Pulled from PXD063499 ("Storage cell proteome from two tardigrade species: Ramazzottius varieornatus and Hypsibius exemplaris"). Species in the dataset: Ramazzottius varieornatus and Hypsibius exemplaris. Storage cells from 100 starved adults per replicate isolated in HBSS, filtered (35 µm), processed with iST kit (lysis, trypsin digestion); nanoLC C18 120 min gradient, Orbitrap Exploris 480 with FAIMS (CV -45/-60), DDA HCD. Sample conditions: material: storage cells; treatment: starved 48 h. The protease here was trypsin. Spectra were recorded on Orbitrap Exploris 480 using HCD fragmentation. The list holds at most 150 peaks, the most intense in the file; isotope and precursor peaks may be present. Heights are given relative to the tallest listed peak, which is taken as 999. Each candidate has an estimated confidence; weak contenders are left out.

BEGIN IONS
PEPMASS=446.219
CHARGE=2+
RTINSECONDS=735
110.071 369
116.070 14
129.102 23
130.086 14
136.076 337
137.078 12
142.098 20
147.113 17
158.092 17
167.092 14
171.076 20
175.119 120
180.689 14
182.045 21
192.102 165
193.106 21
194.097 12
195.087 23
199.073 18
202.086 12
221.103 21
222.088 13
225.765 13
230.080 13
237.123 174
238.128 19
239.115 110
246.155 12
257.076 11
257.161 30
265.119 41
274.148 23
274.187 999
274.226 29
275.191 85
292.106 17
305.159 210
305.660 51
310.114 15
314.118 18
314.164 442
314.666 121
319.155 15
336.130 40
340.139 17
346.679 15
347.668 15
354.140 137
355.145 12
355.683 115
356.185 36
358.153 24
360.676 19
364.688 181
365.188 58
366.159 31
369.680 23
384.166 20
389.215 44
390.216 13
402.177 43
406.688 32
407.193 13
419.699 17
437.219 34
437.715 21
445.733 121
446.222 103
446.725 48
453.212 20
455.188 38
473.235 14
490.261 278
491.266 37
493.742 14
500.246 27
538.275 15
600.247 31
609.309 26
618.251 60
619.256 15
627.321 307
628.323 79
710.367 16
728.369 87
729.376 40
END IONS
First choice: YTHTDVR
P(correct): 0.99
Calculated mass: 890.4246 Da
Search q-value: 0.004
Precursor neutral mass: 890.423 Da
Order not shown by the fragments: none
What each peak is: 274.187 y2, 314.164 y5++, 110.071 imm. H, 136.076 imm. Y, 627.321 y5, 490.261 y4, 305.159 y5-H2O++, 364.688 y6++, 237.123 a2, 354.140 int HTD, 314.666 y5++ 13C, 175.119 y1, 355.683 y6-H2O++, 239.115 int TH, 446.222 precursor++, 728.369 y6, 275.191 y2 13C, 628.323 y5 13C, 618.251 b5, 365.188 y6++ 13C, 305.660 y5-H2O++ 13C, 446.725 precursor++ 13C, 389.215 y3, 402.177 b3, 265.119 b2, 336.130 int HTD-H2O, 729.376 y6 13C, 455.188 int THTD, 491.266 y4 13C, 356.185 y6-H2O++ 13C, 437.219 precursor-H2O++, 600.247 b5-H2O, 257.161 y2-NH3, 609.309 y5-H2O, 221.103 int TH-H2O, 384.166 b3-H2O, 453.212 int HTDV, 238.128 a2 13C, 158.092 y1-NH3, 619.256 b5 13C, 473.235 y4-NH3, 390.216 y3 13C, 137.078 imm. Y 13C, 355.145 int HTD 13C